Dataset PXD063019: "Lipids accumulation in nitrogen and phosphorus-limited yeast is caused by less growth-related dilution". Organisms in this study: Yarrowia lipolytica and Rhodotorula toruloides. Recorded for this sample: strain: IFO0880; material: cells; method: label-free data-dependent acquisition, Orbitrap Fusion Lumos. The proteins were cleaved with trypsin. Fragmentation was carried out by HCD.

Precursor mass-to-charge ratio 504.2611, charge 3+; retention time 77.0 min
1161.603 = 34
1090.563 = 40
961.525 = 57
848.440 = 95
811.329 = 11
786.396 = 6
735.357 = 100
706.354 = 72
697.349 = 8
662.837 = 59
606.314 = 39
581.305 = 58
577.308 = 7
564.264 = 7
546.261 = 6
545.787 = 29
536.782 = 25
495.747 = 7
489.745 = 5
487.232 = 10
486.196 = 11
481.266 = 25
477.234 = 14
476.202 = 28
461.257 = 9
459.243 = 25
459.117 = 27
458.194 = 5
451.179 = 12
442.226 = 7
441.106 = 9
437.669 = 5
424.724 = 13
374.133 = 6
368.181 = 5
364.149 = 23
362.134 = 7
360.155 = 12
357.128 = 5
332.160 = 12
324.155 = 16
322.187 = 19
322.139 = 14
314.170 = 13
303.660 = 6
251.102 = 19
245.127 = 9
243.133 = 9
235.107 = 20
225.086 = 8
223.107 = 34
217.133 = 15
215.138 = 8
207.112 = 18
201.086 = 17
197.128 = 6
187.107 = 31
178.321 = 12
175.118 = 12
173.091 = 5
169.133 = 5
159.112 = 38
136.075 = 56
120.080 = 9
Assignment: VSYAELIEFHFR - confident, 99%
Elemental formula: C72H103N17O19 | Calculated monoisotopic mass: 1509.7616 Da | Error: -0.1 ppm | Share of listed intensity explained: 81% | Backbone bonds with an ion: 11 of 11 | Neutral mass: 1509.761 Da | Order not shown by the fragments: none
Interpreted peaks:
F immonium	120.080
Y immonium	136.075
a2	159.112
internal AE-CO	173.091
y1	175.118
b2	187.107
internal AE	201.086
internal YA-CO	207.112
internal EL-CO	215.138
internal SY-CO	223.107
internal YA	235.107
internal EL	243.133
internal SY	251.102
y4^2	303.660
internal AEL	314.170
internal SYA	322.139
y2	322.187
b3-H2O	332.160
internal YAE	364.149
y5^2	368.181
y6^2	424.724
y10^3	442.226
internal SYAE	451.179
y3	459.243
internal YAEL	477.234
y7^2	481.266
y8-H2O^2	536.782
y8^2	545.787
y9^2	581.305
y4	606.314
y10^2	662.837
y11-H2O^2	697.349
y11^2	706.354
y5	735.357
y6	848.440
y7	961.525
y8	1090.563
y9	1161.603